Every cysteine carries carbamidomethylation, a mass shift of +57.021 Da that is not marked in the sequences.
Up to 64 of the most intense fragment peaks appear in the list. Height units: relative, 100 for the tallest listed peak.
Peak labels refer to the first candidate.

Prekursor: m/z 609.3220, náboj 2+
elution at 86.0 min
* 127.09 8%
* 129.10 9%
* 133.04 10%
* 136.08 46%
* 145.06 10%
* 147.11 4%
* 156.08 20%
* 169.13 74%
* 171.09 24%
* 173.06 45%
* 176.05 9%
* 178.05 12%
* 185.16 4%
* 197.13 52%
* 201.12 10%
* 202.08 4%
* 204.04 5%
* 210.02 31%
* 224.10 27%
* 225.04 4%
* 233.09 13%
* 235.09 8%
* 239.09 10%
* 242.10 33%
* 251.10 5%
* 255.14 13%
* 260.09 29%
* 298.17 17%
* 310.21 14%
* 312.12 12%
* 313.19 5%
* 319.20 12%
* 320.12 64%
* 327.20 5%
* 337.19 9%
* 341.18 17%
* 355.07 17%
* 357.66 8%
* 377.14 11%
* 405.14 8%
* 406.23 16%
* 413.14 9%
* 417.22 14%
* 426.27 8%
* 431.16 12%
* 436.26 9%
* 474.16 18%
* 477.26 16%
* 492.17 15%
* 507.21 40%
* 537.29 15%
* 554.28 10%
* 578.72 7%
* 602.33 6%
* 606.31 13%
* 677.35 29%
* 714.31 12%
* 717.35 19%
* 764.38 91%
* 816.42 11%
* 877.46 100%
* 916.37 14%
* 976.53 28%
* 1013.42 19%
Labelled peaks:
129.10,y_1-H2O
145.06,b_1
147.11,y_1
201.12,y_2-NH3
224.10,b_2-H2O
310.21,internal PVL
313.19,a_3
319.20,y_3
341.18,b_3
406.23,y_4
436.26,b_4-H2O
477.26,y_5
537.29,y_11++
606.31,y_6
677.35,y_7
764.38,y_8
877.46,y_9
976.53,y_10
Putative peptide: [Carbamyl]-TPVLSAEASTAK (probable)
Mods: carbamylation on the N-terminus
Elemental formula: C51H88N14O20
Calculated monoisotopic mass: 1216.6299 Da
Mass error: -0.4 ppm
Backbone bonds with an ion: 10 of 11
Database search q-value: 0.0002
From protein: Tenascin (TNC, P24821)
Residues: 1426-1437
Observed mass: 1216.629 Da
Order not fixed by the main ion series: T10-A11

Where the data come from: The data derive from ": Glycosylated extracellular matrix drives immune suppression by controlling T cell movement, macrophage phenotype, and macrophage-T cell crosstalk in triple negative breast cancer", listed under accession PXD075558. The sample under study is from Homo sapiens. Protease used: trypsin. Data acquired on Q Exactive.